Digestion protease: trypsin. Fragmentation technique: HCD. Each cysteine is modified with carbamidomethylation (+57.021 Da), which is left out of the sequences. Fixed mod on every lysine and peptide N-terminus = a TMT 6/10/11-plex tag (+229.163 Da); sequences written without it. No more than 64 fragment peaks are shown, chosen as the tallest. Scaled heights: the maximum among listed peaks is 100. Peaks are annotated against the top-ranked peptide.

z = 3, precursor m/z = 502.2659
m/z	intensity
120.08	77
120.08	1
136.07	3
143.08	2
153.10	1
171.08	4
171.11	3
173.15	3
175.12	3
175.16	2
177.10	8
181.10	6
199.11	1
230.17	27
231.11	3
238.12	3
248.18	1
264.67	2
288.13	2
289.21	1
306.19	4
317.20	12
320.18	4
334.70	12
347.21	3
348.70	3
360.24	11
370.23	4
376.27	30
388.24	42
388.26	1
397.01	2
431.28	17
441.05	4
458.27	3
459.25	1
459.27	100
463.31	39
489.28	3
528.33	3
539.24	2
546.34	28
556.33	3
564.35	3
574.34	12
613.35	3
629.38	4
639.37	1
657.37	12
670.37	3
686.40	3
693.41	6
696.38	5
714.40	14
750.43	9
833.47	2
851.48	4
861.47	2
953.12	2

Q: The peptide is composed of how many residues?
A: Residue count: 10.

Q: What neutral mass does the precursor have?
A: Neutral mass: 1503.776 Da; formula: (m/z − 1.00728) × 3.

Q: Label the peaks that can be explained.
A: 376.27 -> y_1 +K | 463.31 -> y_2 +S | 317.20 -> b_1 +S | 388.24 -> b_2 +A | 459.27 -> b_3 +A | 556.33 -> b_4 +P | 657.37 -> b_5 +T | 714.40 -> b_6 +G | 861.47 -> b_7 +F | 546.34 -> y_3-H3PO4 | 693.41 -> y_4-H3PO4 | 347.21 -> y_4-H3PO4^2 | 750.43 -> y_5-H3PO4 | 851.48 -> y_6-H3PO4 | 370.23 -> b_2-H2O | 639.37 -> b_5-H2O | 696.38 -> b_6-H2O | 289.21 -> a_1 | 360.24 -> a_2 | 431.28 -> a_3 | 528.33 -> a_4 | 629.38 -> a_5 | 686.40 -> a_6 | 833.47 -> a_7 | 143.08 -> internal AA | 171.11 -> internal PT-CO | 181.10 -> internal PT-H2O | 199.11 -> internal PT | 120.08 -> Imm-F | 230.17 -> tag ion

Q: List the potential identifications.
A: SAAPTGFT(ph)SK (almost certain, 98%)